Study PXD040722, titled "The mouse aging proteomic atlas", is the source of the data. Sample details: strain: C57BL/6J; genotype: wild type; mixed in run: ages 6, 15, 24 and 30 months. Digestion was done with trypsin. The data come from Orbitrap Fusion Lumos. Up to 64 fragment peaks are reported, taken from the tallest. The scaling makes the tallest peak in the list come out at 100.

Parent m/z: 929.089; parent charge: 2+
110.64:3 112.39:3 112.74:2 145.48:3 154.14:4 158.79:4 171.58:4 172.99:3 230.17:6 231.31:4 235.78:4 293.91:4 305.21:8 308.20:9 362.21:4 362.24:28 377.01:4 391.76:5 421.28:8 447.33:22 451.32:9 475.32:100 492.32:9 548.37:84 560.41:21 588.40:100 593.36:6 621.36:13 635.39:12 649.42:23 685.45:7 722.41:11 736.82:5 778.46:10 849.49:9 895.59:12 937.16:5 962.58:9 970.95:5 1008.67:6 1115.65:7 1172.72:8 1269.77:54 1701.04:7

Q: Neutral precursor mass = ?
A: 1856.163 Da, from (m/z − 1.00728) × 2.

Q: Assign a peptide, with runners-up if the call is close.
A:
* (tmtpro)-GIIPPILAETPK(tmtpro) (99%)

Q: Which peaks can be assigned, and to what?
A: 451.32 is y1; 548.37 is y2; 649.42 is y3; 778.46 is y4; 849.49 is y5; 962.58 is y6; 1172.72 is y8; 1269.77 is y9; 635.39 is y9(2+); 362.24 is b1; 475.32 is b2; 588.40 is b3; 685.45 is b4; 895.59 is b6; 1008.67 is b7; 447.33 is a2; 560.41 is a3; 308.20 is internal-IPP; 421.28 is internal-IIPP; 492.32 is internal-PPILA; 621.36 is internal-PPILAE; 305.21 is tag ion

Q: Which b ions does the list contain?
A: b1, b2, b3, b4, b6 and b7.